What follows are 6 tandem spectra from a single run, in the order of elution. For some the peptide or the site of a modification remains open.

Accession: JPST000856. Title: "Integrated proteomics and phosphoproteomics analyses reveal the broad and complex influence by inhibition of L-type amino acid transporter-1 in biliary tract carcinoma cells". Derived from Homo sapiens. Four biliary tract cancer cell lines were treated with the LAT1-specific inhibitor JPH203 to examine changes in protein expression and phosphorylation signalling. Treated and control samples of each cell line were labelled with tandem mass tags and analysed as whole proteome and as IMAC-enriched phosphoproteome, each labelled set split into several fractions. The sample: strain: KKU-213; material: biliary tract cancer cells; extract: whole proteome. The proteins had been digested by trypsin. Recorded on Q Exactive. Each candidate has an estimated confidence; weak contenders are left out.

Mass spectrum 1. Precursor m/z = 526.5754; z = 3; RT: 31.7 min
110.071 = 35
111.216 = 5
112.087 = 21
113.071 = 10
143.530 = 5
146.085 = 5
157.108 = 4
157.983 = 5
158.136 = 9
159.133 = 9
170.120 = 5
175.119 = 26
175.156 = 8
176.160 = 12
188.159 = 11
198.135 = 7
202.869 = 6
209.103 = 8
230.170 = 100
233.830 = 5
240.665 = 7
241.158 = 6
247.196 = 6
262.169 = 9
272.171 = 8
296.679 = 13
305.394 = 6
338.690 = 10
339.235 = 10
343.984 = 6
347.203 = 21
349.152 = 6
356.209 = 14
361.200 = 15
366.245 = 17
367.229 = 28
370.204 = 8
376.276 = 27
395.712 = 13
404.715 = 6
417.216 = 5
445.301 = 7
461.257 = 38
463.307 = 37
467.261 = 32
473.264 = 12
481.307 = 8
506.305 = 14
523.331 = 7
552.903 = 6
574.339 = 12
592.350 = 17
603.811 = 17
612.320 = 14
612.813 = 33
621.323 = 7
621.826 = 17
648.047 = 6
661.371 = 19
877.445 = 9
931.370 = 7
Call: [+229.1629]-HRS[+79.9663]ESES[+79.9663]K[+229.1629]
Match confidence: favoured, 75%
Close rivals: [+229.1629]-HRS[+79.9663]ES[+79.9663]ESK[+229.1629] (outside chance, 20%)
Protein match: Serine/arginine repetitive matrix protein 2 (SRRM2, Q9UQ35); Protein positions: 218-225; Precursor neutral mass: 1576.704 Da
Ion assignments (top candidate): H immonium (110.071), R-NH3 immonium (112.087), cleaved tag (230.170), b2(2+) (262.169), b3-H3PO4(2+) (296.679), a1 (339.235), b4-H3PO4(2+) (361.200), b1 (367.229), y1 (376.276), y5-H3PO4(2+) (395.712), b5-H3PO4(2+) (404.715), y2-H3PO4 (445.301), b2-NH3 (506.305), b2 (523.331), y3-H3PO4 (574.339), b3-H3PO4 (592.350), y4-H3PO4 (661.371)

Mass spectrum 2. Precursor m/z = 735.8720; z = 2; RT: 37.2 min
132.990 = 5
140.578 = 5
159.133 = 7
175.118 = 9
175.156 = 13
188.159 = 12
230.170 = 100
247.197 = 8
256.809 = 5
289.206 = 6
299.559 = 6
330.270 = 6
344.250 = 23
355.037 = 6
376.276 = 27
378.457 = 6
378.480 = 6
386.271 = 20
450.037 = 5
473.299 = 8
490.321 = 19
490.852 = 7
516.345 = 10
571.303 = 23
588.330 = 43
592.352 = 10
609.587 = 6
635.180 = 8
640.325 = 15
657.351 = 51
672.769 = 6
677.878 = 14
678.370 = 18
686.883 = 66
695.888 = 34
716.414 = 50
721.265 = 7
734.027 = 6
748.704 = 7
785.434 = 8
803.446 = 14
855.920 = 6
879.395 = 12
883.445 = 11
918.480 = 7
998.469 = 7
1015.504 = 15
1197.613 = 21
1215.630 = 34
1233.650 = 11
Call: [+229.1629]-RSDS[+79.9663]PENK[+229.1629]
Match confidence: secure, 99%
Theoretical neutral mass: 1469.7281 Da; Mass error: +0.9 ppm; Protein match: WW domain-containing adapter protein with coiled-coil (WAC, Q9BTA9); Protein positions: 61-68; Precursor neutral mass: 1469.729 Da
Ion assignments: cleaved tag (230.170), y1 (376.276), b1 (386.271), b2 (473.299), y2 (490.321), b3-NH3 (571.303), b3 (588.330), b4-H3PO4 (657.351), precursor-H3PO4(2+) (686.883), y4 (716.414), y5-H3PO4 (785.434), b6-H3PO4 (883.445)

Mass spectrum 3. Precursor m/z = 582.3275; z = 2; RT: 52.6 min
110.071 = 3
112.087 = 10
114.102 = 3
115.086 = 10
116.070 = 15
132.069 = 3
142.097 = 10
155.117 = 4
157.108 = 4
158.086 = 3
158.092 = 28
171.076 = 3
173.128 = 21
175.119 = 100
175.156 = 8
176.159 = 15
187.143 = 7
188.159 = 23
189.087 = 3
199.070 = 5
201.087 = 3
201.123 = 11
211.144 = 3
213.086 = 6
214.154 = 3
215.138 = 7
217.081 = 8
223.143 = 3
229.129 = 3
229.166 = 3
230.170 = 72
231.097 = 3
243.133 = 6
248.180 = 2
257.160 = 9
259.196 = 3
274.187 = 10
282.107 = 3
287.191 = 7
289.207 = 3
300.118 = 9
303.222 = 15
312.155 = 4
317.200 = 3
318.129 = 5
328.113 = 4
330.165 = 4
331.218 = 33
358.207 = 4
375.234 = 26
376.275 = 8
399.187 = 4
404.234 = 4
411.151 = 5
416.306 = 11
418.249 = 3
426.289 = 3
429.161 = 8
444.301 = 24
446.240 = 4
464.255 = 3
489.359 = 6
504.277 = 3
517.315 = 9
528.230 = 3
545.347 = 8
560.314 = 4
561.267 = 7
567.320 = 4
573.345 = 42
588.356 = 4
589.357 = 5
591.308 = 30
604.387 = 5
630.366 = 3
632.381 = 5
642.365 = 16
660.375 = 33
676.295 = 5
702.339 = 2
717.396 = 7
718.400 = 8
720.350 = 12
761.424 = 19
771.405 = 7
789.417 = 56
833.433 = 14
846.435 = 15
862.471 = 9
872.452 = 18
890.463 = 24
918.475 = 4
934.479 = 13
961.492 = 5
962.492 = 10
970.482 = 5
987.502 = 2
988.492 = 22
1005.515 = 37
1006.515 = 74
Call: [+229.1629]-TIESETVR
Match confidence: secure, 99%
Theoretical neutral mass: 1162.6397 Da; Mass error: +0.7 ppm; Protein match: Mitochondrial import inner membrane translocase subunit TIM44 (TIMM44, O43615); Protein positions: 106-113; Precursor neutral mass: 1162.640 Da
Ion assignments: R-NH3 immonium (112.087), y1-H2O (157.108), y1-NH3 (158.092), internal TV-CO (173.128), y1 (175.119), internal ES-CO (189.087), internal ES-H2O (199.070), internal TV (201.123), internal ET-H2O (213.086), internal IE-CO (215.138), internal ES (217.081), cleaved tag (230.170), internal ET (231.097), internal IE (243.133), y2-NH3 (257.160), y2 (274.187), internal SET-H2O (300.118), a1 (303.222), internal IES-H2O (312.155), internal SET (318.129), internal IES (330.165), b1 (331.218), y3-NH3 (358.207), y3 (375.234), a2 (416.306), b2-H2O (426.289), b2 (444.301), y4 (504.277), a3 (545.347), b3 (573.345), y5 (591.308), a4 (632.381), b4-H2O (642.365), b4 (660.375), y6-H2O (702.339), y6 (720.350), a5 (761.424), b5-H2O (771.405), b5 (789.417), y7 (833.433), a6 (862.471), b6-H2O (872.452), b6 (890.463)

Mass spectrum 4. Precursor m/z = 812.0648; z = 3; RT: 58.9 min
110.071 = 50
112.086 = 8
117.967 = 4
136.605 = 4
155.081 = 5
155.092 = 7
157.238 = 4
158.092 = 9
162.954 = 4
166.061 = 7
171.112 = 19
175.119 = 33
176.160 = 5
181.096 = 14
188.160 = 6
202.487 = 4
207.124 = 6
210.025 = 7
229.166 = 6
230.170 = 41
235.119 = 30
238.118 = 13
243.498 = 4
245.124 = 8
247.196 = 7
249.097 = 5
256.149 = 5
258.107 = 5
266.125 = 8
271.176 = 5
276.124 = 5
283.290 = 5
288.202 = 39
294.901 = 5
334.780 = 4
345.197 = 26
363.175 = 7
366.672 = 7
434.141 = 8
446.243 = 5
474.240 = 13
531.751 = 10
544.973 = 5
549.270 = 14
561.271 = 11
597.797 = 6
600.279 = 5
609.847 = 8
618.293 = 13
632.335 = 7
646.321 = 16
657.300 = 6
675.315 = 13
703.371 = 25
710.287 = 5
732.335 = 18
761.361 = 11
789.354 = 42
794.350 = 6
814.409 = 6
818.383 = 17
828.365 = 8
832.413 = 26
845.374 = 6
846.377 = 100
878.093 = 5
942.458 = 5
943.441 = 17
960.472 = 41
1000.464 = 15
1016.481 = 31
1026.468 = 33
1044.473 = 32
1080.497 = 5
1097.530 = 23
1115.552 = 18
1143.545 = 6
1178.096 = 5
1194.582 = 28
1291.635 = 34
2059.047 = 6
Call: [+229.1629]-DESGGGGGPTVPPHQEAASGELR
Match confidence: secure, 99%
Theoretical neutral mass: 2433.1723 Da; Mass error: +0.1 ppm; Protein match: 7SK snRNA methylphosphate capping enzyme (MEPCE, Q7L2J0); Protein positions: 22-44; Precursor neutral mass: 2433.173 Da
Ion assignments: H immonium (110.071), R-NH3 immonium (112.086), internal GP (155.081), y1-NH3 (158.092), y1 (175.119), internal PH-CO (207.124), cleaved tag (230.170), internal PH (235.119), internal QE (258.107), internal HQ (266.125), y2-NH3 (271.176), y2 (288.202), b1 (345.197), internal PHQ (363.175), a2 (446.243), b2 (474.240), y10(2+) (549.270), b3 (561.271), y11(2+) (597.797), b4-H2O (600.279), b4 (618.293), y6 (632.335), y12(2+) (646.321), b5-H2O (657.300), b5 (675.315), y7 (703.371), b6 (732.335), a7 (761.361), b7 (789.354), y8-H2O (814.409), a8 (818.383), b8-H2O (828.365), y8 (832.413), b8 (846.377), y9-H2O (942.458), y9 (960.472), b20-H2O(2+) (1000.464), a10 (1016.481), b10-H2O (1026.468), b10 (1044.473), y10-NH3 (1080.497), y10 (1097.530), a11 (1115.552), b11 (1143.545), y11 (1194.582), y12 (1291.635)

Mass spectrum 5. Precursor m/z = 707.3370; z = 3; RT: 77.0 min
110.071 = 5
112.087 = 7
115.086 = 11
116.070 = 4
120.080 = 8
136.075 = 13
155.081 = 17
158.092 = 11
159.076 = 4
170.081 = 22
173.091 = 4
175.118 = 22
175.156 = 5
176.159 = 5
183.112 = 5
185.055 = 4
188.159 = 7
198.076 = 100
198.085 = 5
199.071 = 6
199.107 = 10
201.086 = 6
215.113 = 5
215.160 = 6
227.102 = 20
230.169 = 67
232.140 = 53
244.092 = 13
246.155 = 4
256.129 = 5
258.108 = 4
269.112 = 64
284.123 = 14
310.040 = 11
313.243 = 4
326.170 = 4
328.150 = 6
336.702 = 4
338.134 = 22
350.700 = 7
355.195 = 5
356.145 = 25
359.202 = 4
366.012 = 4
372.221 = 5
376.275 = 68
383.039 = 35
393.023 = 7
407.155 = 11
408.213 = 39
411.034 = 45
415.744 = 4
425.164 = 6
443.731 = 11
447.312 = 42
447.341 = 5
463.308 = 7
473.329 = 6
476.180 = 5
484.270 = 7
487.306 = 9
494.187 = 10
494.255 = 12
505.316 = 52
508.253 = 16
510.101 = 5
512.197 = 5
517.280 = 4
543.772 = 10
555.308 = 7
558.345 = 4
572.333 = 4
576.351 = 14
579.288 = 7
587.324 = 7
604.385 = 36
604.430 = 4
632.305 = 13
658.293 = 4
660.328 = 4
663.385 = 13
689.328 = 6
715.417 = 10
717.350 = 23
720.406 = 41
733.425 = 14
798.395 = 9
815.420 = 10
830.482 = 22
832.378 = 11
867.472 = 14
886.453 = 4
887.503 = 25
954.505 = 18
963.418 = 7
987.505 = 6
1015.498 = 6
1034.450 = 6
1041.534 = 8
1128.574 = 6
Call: [+229.1629]-RDAQDAEAAMDGAELDGR
Match confidence: secure, 99%
Theoretical neutral mass: 2118.9803 Da; Mass error: +4.2 ppm; Protein match: Serine/arginine-rich splicing factor 8 (SRSF8, Q9BRL6); Protein positions: 66-83; Precursor neutral mass: 2118.989 Da
Ion assignments: R-NH3 immonium (112.087), y1-NH3 (158.092), y1 (175.118), y2-NH3 (215.113), cleaved tag (230.169), y2 (232.140), b4(2+) (350.700), b5(2+) (408.213), b6(2+) (443.731), b2-NH3 (484.270), b7(2+) (508.253), b8(2+) (543.772), b3-NH3 (555.308), b3 (572.333), b9(2+) (579.288), y6 (660.328), y7 (717.350), b5-NH3 (798.395), b5 (815.420), y8 (832.378), b6 (886.453), y9 (963.418), a7 (987.505), b7 (1015.498), y10 (1034.450)

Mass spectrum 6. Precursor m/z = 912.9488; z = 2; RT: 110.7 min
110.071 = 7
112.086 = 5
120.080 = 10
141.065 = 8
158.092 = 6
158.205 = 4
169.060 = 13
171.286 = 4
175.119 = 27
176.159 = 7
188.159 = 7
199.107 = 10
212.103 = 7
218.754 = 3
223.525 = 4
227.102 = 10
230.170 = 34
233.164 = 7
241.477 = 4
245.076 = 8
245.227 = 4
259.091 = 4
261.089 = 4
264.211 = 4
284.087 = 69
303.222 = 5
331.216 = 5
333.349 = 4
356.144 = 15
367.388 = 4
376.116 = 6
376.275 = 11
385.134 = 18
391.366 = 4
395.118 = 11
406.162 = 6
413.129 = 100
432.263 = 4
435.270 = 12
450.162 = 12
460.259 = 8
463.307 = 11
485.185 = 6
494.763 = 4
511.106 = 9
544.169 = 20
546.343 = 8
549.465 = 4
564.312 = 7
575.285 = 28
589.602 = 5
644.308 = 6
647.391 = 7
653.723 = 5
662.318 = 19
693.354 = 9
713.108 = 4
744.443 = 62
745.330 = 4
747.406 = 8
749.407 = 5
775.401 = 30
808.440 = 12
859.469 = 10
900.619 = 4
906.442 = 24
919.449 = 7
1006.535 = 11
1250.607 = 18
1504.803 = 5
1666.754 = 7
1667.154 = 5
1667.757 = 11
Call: [+229.1629]-TEDSLMPEEEFLR
Match confidence: secure, 99%
Theoretical neutral mass: 1823.8814 Da; Mass error: +0.9 ppm; Protein match: Splicing factor 3A subunit 1 (SF3A1, Q15459); Protein positions: 687-699; Precursor neutral mass: 1823.883 Da
Ion assignments: R-NH3 immonium (112.086), F immonium (120.080), y1-NH3 (158.092), y1 (175.119), cleaved tag (230.170), a1 (303.222), b1 (331.216), internal PEE (356.144), internal EEF (406.162), a2 (432.263), y3 (435.270), b2 (460.259), internal PEEE (485.185), y4 (564.312), b3 (575.285), b4-H2O (644.308), b4 (662.318), y5 (693.354), a5 (747.406), b5 (775.401), b6 (906.442), y7 (919.449), y10 (1250.607)